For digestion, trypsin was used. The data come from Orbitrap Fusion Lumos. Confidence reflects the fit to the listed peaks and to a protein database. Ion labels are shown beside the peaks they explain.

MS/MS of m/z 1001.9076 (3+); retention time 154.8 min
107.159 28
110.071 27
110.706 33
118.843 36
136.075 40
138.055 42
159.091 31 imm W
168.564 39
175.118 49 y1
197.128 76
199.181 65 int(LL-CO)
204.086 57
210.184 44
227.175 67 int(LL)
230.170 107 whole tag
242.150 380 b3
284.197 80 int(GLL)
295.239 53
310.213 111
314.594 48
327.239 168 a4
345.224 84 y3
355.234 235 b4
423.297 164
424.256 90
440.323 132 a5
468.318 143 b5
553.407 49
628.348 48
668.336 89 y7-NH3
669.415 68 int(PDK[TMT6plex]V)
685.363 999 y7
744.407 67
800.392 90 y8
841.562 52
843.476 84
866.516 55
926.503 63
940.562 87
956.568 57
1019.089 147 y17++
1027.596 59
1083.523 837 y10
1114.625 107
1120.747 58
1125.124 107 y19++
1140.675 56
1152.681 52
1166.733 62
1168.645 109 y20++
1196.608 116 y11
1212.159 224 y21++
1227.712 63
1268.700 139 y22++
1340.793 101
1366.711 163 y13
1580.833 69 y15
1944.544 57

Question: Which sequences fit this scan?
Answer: AGLLLLSSPDK[TMT6plex]VTIGLLPWDGPGEGLR (near certain)

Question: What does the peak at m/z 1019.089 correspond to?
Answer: The peak at m/z 1019.089 comes from y17++, that is, the last 17 residues (KVTIGLLPWDGPGEGLR), charge 2+.

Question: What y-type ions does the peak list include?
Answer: y1, y3, y7, y8, y10, y11, y13, y15, y17, y19, y20, y21 and y22.